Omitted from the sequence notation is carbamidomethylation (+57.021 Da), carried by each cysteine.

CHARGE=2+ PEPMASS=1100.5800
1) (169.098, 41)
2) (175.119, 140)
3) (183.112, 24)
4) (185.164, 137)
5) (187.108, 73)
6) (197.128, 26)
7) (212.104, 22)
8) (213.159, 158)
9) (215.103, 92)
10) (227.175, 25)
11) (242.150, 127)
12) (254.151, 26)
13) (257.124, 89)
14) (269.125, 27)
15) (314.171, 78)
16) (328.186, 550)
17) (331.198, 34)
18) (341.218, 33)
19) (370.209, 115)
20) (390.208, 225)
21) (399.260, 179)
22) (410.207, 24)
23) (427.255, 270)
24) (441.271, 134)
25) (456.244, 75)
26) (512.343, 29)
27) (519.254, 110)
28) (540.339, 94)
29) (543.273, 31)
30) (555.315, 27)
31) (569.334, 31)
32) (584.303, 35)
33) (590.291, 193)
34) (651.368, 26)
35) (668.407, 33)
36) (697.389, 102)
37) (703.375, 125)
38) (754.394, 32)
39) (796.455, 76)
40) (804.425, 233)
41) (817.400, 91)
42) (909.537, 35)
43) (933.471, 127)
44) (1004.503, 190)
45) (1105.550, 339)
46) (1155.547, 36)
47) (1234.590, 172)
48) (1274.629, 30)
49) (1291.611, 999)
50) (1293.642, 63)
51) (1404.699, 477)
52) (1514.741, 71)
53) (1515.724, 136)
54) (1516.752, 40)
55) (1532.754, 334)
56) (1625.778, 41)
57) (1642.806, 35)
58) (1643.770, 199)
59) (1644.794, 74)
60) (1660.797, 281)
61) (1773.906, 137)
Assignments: y1 (175.119), a2 (185.164), int VD-CO (187.108), b2 (213.159), int VD (215.103), int LQ (242.150), int QQ (257.124), int VDV (314.171), b3 (328.186), int VLQ (341.218), int LQQ (370.209), y3 (390.208), a4 (399.260), b4 (427.255), int DVLQ (456.244), a5 (512.343), y4 (519.254), b5 (540.339), y5 (590.291), b6-NH3 (651.368), b6 (668.407), y6 (703.375), b7 (796.455), y7 (804.425), b8 (909.537), y8 (933.471), y9 (1004.503), y10 (1105.550), y11 (1234.590), y12 (1291.611), y13 (1404.699), y14-H2O (1514.741), y14-NH3 (1515.724), y14 (1532.754), y15-H2O (1642.806), y15-NH3 (1643.770), y15 (1660.797), y16 (1773.906)
Leading candidate: LVDVLQQLGETAETLAESQR (very high, 99%)
Modified residues: none; Molecular formula: C93H158N26O35; Calculated monoisotopic mass: 2199.1383 Da; Intensity explained: 87%; Backbone bonds with an ion: 17 of 19; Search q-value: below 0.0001; Source protein: Efflux transporter, RND family, MFP subunit (SPO1398, Q5LTL6); Protein positions: 257-276; Species: Ruegeria pomeroyi

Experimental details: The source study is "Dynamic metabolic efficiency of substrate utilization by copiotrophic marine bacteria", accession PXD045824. The study covers Alteromonas macleodii and Ruegeria pomeroyi DSS-3. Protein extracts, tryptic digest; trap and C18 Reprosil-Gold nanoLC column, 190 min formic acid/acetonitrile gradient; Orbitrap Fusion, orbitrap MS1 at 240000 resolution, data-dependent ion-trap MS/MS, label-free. The proteins were cleaved with trypsin. Mass spectrometer: Orbitrap Fusion.